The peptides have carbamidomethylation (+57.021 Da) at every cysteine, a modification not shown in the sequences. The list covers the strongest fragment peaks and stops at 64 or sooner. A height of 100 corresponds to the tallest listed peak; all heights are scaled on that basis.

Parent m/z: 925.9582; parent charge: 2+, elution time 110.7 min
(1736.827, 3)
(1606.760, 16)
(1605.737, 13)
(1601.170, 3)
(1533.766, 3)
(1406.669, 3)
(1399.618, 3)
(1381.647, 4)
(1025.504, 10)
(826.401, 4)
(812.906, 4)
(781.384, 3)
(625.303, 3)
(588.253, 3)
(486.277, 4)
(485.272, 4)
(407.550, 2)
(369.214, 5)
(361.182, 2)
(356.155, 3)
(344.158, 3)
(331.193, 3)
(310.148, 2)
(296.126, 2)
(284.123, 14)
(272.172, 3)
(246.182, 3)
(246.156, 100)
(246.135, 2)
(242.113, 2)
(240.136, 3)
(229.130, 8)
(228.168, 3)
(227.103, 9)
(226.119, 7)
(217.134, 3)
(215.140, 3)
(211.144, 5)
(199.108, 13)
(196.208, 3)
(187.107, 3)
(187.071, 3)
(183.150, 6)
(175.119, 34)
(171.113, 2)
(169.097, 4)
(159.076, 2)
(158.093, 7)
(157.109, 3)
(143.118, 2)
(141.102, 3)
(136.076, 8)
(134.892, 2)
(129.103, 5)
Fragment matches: 175.119 -> y1, 246.156 -> y2, 361.182 -> y3, 781.384 -> y7, 1025.504 -> y9, 812.906 -> y15^2+, 227.103 -> b2, 284.123 -> b3, 826.401 -> b8, 157.109 -> y1-H2O, 158.093 -> y1-NH3, 229.130 -> y2-NH3, 344.158 -> y3-NH3, 1736.827 -> y16-NH3, 199.108 -> a2, 143.118 -> GL-CO internal, 159.076 -> EG-CO internal, 171.113 -> GL internal, 187.071 -> EG internal, 136.076 -> immonium Y
ID: PEGLGSERPFGVTYDAR
How sure: secure, 99%
Other contenders: none
PTMs: none | Calculated monoisotopic mass: 1849.8959 Da | Bonds covered: 7 of 16 | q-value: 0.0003 | From protein: EFHB C-terminal EF-hand domain-containing protein (CHLRE_18g749947v5, A0A2K3CNK8) | Position in protein: 121-137 | Organism: Chlamydomonas reinhardtii | Precursor neutral mass: 1849.902 Da | Cleavage: one end was not made by the enzyme | Residues whose order the peaks leave open: P1-E2, L4-R8, P9-F10, G11-Y14

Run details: Species of origin: Chlamydomonas reinhardtii. The sample: strain: M32; genotype: wild type; material: isolated cilia. Digestion enzyme: trypsin. Spectra from Q Exactive HF, fragmentation method HCD.